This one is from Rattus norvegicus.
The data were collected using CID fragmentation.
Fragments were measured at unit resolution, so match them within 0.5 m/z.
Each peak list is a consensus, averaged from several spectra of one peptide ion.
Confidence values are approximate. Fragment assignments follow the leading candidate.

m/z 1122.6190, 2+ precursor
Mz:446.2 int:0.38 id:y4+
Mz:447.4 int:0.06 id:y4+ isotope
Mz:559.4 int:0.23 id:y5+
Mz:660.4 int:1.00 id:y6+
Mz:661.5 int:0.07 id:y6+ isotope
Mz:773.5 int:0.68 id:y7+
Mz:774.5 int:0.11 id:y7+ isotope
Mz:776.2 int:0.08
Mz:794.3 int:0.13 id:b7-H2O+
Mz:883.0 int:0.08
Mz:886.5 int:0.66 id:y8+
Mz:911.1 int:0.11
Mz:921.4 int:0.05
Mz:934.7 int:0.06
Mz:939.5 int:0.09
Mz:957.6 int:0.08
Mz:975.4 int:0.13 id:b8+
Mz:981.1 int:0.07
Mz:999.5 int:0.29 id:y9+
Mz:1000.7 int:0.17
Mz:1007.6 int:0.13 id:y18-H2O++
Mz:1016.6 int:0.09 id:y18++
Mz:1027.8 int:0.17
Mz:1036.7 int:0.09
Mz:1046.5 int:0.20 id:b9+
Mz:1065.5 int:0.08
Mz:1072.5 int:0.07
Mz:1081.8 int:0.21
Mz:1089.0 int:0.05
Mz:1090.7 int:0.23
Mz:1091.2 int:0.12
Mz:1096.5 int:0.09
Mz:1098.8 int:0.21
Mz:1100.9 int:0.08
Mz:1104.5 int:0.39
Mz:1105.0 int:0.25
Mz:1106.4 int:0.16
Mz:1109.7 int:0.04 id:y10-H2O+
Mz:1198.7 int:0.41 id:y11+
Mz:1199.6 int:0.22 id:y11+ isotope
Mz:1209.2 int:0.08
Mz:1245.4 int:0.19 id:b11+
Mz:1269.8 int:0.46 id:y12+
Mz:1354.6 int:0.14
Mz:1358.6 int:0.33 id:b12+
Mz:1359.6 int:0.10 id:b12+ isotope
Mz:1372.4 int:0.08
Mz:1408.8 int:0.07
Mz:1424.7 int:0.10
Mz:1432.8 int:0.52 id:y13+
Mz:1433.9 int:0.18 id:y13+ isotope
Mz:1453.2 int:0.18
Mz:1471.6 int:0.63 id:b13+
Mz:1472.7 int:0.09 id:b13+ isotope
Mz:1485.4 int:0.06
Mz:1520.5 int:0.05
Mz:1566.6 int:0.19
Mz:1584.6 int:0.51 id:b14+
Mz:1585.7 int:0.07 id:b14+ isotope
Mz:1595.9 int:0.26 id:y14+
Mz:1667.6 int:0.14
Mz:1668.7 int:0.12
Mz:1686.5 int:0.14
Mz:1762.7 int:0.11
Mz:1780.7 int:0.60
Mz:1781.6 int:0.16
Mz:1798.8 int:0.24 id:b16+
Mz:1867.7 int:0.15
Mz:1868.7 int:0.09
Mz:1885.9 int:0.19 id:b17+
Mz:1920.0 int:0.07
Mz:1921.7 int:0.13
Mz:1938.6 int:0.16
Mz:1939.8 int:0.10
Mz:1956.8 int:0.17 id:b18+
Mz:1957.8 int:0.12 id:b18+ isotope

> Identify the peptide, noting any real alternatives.
  LVTM[+15.9949]STYYAAQLLLTLSALR (very high, 99%)

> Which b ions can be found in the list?
b8, b9, b11, b12, b13, b14, b16, b17 and b18.

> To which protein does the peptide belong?
Lysoplasmalogenase TMEM86B (Tmem86b, B0BNF0), residues 207 to 226.

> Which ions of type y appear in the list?
y4, y5, y6, y7, y8, y9, y11, y12, y13, y14 and y18.

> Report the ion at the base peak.
The peak at m/z 660.4 belongs to y6+, i.e. the last 6 residues (TLSALR), charge 1+.